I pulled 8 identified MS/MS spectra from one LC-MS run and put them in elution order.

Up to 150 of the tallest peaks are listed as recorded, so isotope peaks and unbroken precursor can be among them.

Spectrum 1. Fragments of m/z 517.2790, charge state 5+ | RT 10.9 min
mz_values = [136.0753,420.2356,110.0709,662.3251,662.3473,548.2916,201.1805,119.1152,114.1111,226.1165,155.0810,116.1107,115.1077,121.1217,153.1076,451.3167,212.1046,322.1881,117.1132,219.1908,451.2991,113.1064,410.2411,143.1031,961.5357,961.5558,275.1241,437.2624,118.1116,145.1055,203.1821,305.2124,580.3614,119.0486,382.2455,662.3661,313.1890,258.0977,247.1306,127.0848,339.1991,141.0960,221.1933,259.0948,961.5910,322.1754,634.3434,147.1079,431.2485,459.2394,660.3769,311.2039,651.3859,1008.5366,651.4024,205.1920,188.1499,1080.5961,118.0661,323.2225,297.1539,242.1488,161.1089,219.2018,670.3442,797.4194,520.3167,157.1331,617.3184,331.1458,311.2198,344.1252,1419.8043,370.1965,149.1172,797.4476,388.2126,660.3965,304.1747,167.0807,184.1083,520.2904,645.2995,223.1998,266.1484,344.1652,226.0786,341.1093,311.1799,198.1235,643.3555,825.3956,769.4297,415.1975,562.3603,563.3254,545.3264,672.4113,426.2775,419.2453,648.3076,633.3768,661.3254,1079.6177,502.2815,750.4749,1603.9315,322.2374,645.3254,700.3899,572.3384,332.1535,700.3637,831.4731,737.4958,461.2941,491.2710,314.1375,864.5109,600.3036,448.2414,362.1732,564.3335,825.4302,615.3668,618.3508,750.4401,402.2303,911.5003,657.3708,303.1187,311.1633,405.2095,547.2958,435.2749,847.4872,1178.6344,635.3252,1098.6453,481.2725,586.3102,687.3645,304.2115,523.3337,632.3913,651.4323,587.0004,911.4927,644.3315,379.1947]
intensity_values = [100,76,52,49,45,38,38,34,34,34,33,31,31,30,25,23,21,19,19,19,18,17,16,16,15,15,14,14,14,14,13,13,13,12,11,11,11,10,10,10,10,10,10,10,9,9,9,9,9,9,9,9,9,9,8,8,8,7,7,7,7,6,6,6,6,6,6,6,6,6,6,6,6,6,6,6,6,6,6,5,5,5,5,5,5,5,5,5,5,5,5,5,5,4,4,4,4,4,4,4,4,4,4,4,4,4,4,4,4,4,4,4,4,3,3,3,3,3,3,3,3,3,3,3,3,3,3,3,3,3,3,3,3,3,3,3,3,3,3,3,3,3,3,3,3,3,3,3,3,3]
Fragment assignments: {"451.3167": "y1", "580.3614": "y2", "651.4024": "y3", "750.4749": "y4", "864.5109": "y5", "961.5558": "y6", "481.2725": "y6++", "1098.6453": "y7", "618.3508": "y8++", "1419.8043": "y10", "1603.9315": "y12", "420.2356": "b1", "548.2916": "b2", "662.3473": "b3", "825.3956": "b4", "562.3603": "y2-H2O", "563.3254": "y2-NH3", "633.3768": "y3-H2O", "847.4872": "y5-NH3", "1080.5961": "y7-H2O", "644.3315": "b3-H2O", "645.3254": "b3-NH3", "520.2904": "a2", "634.3434": "a3", "797.4194": "a4", "226.1165": "PGA internal", "242.1488": "GAI internal", "313.1890": "GAIA internal", "322.1881": "AIH internal", "339.1991": "PGAI internal", "388.2126": "IHH internal", "410.2411": "PGAIA internal", "435.2749": "IAIH internal", "459.2394": "AIHH internal", "110.0709": "imm(H)", "136.0753": "imm(Y)", "305.2124": "tag ion", "113.1064": "tag reporter", "114.1111": "tag reporter", "115.1077": "tag reporter", "116.1107": "tag reporter", "117.1132": "tag reporter", "118.1116": "tag reporter", "119.1152": "tag reporter", "121.1217": "tag reporter", "564.3335": "y2-NH3 iso1"}
Best candidate: (+304.21)-DQNYPGAIAIHHPNVAEK(+304.21)
Conf.: very high
Modifications: an iTRAQ 8-plex tag on the N-terminus and an iTRAQ 8-plex tag on K18
Matched intensity: 51%
Bond coverage: 14 of 17
Taxon: Achromobacter lyticus
Residues whose order the peaks leave open: P5-G6, A7-I8, A9-I10

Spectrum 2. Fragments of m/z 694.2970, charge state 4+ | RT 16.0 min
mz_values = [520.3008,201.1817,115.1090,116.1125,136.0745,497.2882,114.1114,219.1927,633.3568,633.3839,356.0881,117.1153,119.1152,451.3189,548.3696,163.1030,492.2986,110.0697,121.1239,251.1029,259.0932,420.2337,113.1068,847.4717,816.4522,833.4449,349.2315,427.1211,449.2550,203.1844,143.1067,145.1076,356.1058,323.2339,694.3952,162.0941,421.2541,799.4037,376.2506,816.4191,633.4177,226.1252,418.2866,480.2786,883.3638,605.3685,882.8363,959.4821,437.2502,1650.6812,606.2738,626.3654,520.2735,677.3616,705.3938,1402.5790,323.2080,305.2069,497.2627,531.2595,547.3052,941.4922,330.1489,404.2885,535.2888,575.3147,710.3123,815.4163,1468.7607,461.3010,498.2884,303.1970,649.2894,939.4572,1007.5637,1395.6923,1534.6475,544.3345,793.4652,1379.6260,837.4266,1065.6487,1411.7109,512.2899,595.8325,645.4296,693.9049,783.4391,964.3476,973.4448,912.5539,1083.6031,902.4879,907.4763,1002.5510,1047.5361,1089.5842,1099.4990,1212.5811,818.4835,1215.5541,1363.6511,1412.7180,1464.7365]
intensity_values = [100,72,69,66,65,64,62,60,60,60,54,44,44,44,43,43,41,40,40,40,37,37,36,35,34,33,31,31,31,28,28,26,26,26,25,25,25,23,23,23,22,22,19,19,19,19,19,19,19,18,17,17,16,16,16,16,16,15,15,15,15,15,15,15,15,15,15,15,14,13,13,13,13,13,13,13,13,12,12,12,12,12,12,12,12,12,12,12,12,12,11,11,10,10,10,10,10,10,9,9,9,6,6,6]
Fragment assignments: {"497.2882": "y4", "816.4522": "y6", "710.3123": "y11++", "1534.6475": "y12", "882.8363": "y14++", "964.3476": "y15++", "449.2550": "b2", "520.3008": "b3", "633.3839": "b4", "847.4717": "b6", "799.4037": "y6-NH3", "1402.5790": "y11-NH3", "421.2541": "a2", "492.2986": "a3", "136.0745": "imm(Y)", "305.2069": "tag ion", "113.1068": "tag reporter", "114.1114": "tag reporter", "115.1090": "tag reporter", "116.1125": "tag reporter", "117.1153": "tag reporter", "119.1152": "tag reporter", "498.2884": "y4 iso1"}
Best candidate: (+304.21)-SGALVDYDDDEDDEDYRPPQR
Conf.: high
Modifications: an iTRAQ 8-plex tag on the N-terminus
Matched intensity: 35%
Bond coverage: 9 of 20
Residues whose order the peaks leave open: S1-G2, V5-D6, E11-D15, Y16-R17, P18-R21

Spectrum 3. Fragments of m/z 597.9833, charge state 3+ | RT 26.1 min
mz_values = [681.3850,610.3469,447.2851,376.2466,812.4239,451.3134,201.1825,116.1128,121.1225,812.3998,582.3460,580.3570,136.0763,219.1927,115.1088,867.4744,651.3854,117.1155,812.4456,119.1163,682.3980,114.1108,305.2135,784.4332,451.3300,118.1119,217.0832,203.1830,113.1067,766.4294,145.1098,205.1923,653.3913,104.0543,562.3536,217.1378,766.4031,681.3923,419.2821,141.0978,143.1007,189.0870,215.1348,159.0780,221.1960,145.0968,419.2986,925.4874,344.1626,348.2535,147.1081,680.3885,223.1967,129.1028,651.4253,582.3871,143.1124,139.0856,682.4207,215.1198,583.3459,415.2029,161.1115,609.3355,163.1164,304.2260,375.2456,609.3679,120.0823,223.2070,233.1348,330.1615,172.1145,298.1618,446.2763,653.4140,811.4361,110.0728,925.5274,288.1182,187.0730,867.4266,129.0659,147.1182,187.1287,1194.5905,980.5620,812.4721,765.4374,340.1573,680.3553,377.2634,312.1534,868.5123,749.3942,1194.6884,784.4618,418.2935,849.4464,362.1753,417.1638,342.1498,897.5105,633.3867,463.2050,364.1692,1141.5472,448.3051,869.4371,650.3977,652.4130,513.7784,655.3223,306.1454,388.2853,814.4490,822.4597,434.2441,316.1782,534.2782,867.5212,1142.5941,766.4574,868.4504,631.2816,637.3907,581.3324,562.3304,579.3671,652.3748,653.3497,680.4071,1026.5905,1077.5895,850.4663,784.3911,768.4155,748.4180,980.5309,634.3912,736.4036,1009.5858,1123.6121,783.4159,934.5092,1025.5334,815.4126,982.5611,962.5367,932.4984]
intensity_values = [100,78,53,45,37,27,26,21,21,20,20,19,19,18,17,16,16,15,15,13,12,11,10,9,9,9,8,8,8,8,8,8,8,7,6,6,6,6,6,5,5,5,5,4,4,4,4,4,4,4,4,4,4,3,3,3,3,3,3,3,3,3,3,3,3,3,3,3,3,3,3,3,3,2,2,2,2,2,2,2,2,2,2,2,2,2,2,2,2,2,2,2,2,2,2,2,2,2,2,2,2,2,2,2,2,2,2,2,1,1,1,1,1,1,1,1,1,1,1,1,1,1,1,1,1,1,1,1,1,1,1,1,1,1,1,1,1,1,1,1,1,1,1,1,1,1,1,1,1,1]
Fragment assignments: {"451.3134": "y1", "580.3570": "y2", "651.3854": "y3", "766.4294": "y4", "867.4744": "y5", "434.2441": "y5++", "980.5620": "y6", "376.2466": "b1", "447.2851": "b2", "610.3469": "b3", "681.3850": "b4", "812.4239": "b5", "925.5274": "b6", "1026.5905": "b7", "1141.5472": "b8", "562.3536": "y2-H2O", "633.3867": "y3-H2O", "748.4180": "y4-H2O", "749.3942": "y4-NH3", "849.4464": "y5-H2O", "850.4663": "y5-NH3", "962.5367": "y6-H2O", "1194.5905": "b9-H2O", "348.2535": "a1", "419.2986": "a2", "582.3460": "a3", "653.3913": "a4", "784.4332": "a5", "897.5105": "a6", "159.0780": "DA-CO internal", "187.0730": "DA internal", "189.0870": "TD-CO internal", "215.1348": "IT internal", "217.0832": "TD internal", "288.1182": "TDA internal", "306.1454": "AYA internal", "312.1534": "ITD-H2O internal", "330.1615": "ITD internal", "417.1638": "TDAE internal", "104.0543": "imm(M)", "136.0763": "imm(Y)", "305.2135": "tag ion", "113.1067": "tag reporter", "114.1108": "tag reporter", "115.1088": "tag reporter", "116.1128": "tag reporter", "117.1155": "tag reporter", "118.1119": "tag reporter", "119.1163": "tag reporter", "121.1225": "tag reporter", "583.3459": "a3 iso1", "634.3912": "y3-H2O iso1", "682.3980": "b4 iso1"}
Best candidate: (+304.21)-AAYAMITDAEK(+304.21)
Conf.: very high
Modifications: an iTRAQ 8-plex tag on the N-terminus and an iTRAQ 8-plex tag on K11
Matched intensity: 68%
Bond coverage: 10 of 10
Residues whose order the peaks leave open: none

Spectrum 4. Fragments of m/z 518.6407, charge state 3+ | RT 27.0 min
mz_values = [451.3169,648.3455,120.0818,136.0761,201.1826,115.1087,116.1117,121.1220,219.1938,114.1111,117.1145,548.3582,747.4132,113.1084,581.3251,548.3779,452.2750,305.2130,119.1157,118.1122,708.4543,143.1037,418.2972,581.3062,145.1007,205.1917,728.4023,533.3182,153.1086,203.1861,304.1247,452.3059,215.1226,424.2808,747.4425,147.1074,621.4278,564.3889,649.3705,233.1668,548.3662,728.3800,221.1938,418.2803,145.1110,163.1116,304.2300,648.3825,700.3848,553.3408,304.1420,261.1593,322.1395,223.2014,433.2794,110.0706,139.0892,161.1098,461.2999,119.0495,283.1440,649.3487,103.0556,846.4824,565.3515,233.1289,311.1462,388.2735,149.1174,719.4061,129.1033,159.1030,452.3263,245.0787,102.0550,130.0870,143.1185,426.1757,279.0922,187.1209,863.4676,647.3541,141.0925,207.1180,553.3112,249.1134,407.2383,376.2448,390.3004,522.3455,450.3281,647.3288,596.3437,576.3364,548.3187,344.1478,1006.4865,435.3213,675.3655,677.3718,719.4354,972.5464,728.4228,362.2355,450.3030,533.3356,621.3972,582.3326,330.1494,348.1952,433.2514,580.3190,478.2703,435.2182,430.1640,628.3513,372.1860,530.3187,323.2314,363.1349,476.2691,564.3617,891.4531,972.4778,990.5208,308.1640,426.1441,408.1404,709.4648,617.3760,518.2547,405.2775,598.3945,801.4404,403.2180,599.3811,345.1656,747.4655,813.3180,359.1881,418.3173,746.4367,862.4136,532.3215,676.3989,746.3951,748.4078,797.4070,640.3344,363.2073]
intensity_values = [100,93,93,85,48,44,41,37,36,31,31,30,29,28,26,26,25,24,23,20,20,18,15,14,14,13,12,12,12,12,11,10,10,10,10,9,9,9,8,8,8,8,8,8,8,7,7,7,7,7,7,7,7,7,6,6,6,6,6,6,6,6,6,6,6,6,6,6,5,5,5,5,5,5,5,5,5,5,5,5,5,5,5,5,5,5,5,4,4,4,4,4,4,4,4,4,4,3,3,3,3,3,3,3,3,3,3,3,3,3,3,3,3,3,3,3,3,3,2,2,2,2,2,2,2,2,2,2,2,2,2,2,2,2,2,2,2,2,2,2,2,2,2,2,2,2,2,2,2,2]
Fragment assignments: {"451.3169": "y1", "564.3889": "y2", "621.4278": "y3", "708.4543": "y4", "418.2972": "b1", "533.3182": "b2", "648.3455": "b3", "747.4132": "b4", "846.4824": "b5", "990.5208": "b7", "972.5464": "b7-H2O", "390.3004": "a1", "305.2130": "tag ion", "113.1084": "tag reporter", "114.1111": "tag reporter", "115.1087": "tag reporter", "116.1117": "tag reporter", "117.1145": "tag reporter", "118.1122": "tag reporter", "119.1157": "tag reporter", "121.1220": "tag reporter", "452.3263": "y1 iso1", "649.3487": "b3 iso1", "709.4648": "y4 iso1", "748.4078": "b4 iso1"}
Best candidate: (+304.21)-IDDVVSGIK(+304.21)
Conf.: very high
Modifications: an iTRAQ 8-plex tag on the N-terminus and an iTRAQ 8-plex tag on K9
Matched intensity: 38%
Bond coverage: 8 of 8
Residues whose order the peaks leave open: none

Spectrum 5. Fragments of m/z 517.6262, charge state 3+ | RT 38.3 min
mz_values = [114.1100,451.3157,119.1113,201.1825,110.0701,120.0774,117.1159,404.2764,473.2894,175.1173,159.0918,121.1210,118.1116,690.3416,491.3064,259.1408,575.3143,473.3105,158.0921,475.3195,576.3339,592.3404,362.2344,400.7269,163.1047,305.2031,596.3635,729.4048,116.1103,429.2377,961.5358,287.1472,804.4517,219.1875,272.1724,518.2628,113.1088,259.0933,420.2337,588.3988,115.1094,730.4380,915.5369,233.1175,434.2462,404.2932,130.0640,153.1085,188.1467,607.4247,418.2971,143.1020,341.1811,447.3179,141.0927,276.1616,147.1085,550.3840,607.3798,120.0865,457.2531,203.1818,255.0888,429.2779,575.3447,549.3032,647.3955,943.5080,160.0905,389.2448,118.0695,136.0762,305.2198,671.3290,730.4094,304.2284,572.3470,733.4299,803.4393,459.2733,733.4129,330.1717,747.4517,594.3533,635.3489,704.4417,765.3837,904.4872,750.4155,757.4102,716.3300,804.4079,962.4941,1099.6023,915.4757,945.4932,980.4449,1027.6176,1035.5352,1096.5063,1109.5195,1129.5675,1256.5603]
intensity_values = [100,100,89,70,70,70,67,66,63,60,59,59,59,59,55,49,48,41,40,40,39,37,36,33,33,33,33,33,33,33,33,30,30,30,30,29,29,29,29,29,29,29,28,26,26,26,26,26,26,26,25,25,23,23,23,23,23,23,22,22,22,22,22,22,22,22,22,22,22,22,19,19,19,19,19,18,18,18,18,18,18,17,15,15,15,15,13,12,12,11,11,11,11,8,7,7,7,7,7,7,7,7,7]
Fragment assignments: {"175.1173": "y1", "276.1616": "y2", "389.2448": "y3", "575.3447": "y4", "690.3416": "y5", "803.4393": "y6", "904.4872": "y7", "961.5358": "y8", "404.2764": "b1", "491.3064": "b2", "647.3955": "b4", "158.0921": "y1-NH3", "259.1408": "y2-NH3", "943.5080": "y8-H2O", "1129.5675": "y10-H2O", "473.3105": "b2-H2O", "572.3470": "b3-H2O", "730.4380": "b5-H2O", "159.0918": "imm(W)", "113.1088": "tag reporter", "114.1100": "tag reporter", "115.1094": "tag reporter", "116.1103": "tag reporter", "117.1159": "tag reporter", "118.1116": "tag reporter", "119.1113": "tag reporter", "121.1210": "tag reporter"}
Best candidate: (+304.21)-VSVGTLDWITR
Conf.: very high
Modifications: an iTRAQ 8-plex tag on the N-terminus
Matched intensity: 37%
Bond coverage: 10 of 10
Residues whose order the peaks leave open: none

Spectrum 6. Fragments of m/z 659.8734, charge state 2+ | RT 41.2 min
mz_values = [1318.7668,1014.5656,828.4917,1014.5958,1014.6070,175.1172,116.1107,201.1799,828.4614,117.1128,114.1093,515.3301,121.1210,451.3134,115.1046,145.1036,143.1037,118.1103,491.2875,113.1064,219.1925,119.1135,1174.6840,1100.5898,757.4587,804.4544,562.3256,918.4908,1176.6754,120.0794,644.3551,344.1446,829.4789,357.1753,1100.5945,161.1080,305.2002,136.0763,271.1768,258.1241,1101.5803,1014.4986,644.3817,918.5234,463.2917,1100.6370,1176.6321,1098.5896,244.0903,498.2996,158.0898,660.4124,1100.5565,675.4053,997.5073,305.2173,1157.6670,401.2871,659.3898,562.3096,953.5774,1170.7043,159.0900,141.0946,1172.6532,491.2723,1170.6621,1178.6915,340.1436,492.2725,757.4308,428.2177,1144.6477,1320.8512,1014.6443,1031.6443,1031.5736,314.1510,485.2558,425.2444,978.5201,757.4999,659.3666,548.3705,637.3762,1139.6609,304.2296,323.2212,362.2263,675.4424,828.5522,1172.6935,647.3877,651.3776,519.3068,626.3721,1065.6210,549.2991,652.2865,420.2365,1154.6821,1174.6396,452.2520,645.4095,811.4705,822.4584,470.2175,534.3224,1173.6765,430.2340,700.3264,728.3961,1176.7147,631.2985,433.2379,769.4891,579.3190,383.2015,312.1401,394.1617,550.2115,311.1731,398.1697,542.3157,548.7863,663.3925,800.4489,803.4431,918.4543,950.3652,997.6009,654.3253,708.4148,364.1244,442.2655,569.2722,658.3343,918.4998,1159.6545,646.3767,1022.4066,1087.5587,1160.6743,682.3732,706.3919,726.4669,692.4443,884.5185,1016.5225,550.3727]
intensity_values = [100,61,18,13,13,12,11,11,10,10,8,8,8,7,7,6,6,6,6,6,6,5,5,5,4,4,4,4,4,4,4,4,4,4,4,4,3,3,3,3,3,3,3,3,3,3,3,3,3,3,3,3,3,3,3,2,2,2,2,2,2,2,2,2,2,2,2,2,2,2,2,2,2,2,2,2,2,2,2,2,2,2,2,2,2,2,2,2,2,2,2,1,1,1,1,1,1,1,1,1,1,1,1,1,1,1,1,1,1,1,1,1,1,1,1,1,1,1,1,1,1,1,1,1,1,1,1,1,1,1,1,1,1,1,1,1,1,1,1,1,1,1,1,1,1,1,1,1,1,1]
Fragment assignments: {"175.1172": "y1", "401.2871": "y3", "515.3301": "y4", "644.3817": "y5", "757.4587": "y6", "828.4917": "y7", "491.2875": "b1", "562.3256": "b2", "675.4053": "b3", "804.4544": "b4", "918.4908": "b5", "1031.5736": "b6", "1144.6477": "b7", "158.0898": "y1-NH3", "271.1768": "y2-NH3", "498.2996": "y4-NH3", "626.3721": "y5-H2O", "811.4705": "y7-NH3", "1014.5656": "b6-NH3", "463.2917": "a1", "534.3224": "a2", "651.3776": "prec-NH3++", "1318.7668": "prec", "357.1753": "IEN internal", "428.2177": "AIEN internal", "159.0900": "imm(W)", "113.1064": "tag reporter", "114.1093": "tag reporter", "115.1046": "tag reporter", "116.1107": "tag reporter", "117.1128": "tag reporter", "118.1103": "tag reporter", "119.1135": "tag reporter", "121.1210": "tag reporter"}
Best candidate: (+304.21)-WAIENLIR
Conf.: very high
Modifications: an iTRAQ 8-plex tag on the N-terminus
Matched intensity: 54%
Bond coverage: 7 of 7
Residues whose order the peaks leave open: none

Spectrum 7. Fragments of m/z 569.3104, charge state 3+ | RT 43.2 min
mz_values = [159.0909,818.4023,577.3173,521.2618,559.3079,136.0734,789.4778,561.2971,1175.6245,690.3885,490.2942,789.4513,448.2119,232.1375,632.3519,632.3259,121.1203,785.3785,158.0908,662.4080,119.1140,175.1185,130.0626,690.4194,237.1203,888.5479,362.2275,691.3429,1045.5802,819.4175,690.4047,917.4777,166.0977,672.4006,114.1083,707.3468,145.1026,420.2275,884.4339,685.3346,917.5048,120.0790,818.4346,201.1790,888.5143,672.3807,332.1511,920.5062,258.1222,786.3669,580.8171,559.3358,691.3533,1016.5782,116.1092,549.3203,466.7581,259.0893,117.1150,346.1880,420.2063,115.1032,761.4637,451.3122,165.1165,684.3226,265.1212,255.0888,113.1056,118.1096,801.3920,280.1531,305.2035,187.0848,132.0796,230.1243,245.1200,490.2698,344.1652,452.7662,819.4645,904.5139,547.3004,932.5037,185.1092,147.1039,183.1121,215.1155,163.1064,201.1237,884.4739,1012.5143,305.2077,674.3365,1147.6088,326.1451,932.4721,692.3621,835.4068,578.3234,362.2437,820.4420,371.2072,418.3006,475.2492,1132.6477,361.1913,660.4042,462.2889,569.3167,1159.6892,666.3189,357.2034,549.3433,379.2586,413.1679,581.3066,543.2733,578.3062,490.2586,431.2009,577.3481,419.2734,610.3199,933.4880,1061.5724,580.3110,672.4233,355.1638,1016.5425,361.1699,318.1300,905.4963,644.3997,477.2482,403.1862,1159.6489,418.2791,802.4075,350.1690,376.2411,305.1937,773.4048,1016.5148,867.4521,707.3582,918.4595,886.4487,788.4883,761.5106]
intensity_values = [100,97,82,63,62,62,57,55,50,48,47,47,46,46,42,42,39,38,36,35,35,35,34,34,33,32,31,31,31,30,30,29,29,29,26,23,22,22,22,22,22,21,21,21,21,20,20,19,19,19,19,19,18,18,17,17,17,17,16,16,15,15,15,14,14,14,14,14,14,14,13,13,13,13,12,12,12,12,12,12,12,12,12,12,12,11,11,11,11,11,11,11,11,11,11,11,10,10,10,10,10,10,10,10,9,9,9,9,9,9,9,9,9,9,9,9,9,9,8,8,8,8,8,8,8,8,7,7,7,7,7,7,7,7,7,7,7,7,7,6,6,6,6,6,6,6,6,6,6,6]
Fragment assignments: {"175.1185": "y1", "232.1375": "y2", "361.1913": "y3", "448.2119": "y4", "561.2971": "y5", "632.3259": "y6", "818.4023": "y7", "917.4777": "y8", "1016.5782": "y9", "362.2275": "b1", "490.2942": "b2", "577.3173": "b3", "690.4047": "b4", "789.4778": "b5", "888.5479": "b6", "158.0908": "y1-NH3", "215.1155": "y2-NH3", "344.1652": "y3-NH3", "431.2009": "y4-NH3", "543.2733": "y5-H2O", "801.3920": "y7-NH3", "559.3079": "b3-H2O", "672.4006": "b4-H2O", "462.2889": "a2", "549.3203": "a3", "662.4080": "a4", "569.3167": "prec+++", "371.2072": "WAI internal", "159.0909": "imm(W)", "305.2077": "tag ion", "113.1056": "tag reporter", "114.1083": "tag reporter", "115.1032": "tag reporter", "116.1092": "tag reporter", "117.1150": "tag reporter", "118.1096": "tag reporter", "119.1140": "tag reporter", "121.1203": "tag reporter", "578.3234": "b3 iso1", "802.4075": "y7-NH3 iso1", "819.4175": "y7 iso1"}
Best candidate: (+304.21)-GQSLVVWAISEGR
Conf.: very high
Modifications: an iTRAQ 8-plex tag on the N-terminus
Matched intensity: 43%
Bond coverage: 12 of 12
Residues whose order the peaks leave open: none

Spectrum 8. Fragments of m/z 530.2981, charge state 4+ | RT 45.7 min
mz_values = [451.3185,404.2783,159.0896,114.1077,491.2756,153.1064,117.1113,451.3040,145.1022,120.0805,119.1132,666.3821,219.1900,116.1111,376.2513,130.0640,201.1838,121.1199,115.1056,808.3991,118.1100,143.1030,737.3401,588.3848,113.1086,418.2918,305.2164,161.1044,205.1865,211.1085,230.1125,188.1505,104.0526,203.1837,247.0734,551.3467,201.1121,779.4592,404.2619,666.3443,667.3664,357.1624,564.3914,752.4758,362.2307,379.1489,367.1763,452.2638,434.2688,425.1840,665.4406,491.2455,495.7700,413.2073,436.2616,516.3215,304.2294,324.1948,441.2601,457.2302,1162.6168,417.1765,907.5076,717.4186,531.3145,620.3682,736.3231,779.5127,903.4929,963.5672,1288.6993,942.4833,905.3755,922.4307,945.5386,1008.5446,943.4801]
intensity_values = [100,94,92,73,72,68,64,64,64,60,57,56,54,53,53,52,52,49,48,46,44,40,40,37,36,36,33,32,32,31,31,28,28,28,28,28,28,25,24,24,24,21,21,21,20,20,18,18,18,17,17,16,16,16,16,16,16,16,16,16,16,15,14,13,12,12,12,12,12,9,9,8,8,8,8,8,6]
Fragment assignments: {"451.3185": "y1", "564.3914": "y2", "665.4406": "y3", "752.4758": "y4", "404.2783": "b1", "551.3467": "b2", "666.3821": "b3", "779.4592": "b4", "907.5076": "b5", "1008.5446": "b6", "1162.6168": "b8-H2O", "159.0896": "imm(W)", "113.1086": "tag reporter", "114.1077": "tag reporter", "115.1056": "tag reporter", "116.1111": "tag reporter", "117.1113": "tag reporter", "118.1100": "tag reporter", "119.1132": "tag reporter", "121.1199": "tag reporter"}
Best candidate: (+304.21)-VFDLQTATWSTLK(+304.21)
Conf.: very high
Modifications: an iTRAQ 8-plex tag on the N-terminus and an iTRAQ 8-plex tag on K13
Matched intensity: 38%
Bond coverage: 10 of 12
Residues whose order the peaks leave open: A7-W9

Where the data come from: Sample origin: Arachis hypogaea. Protease used: trypsin. The spectra were recorded on TripleTOF 5600.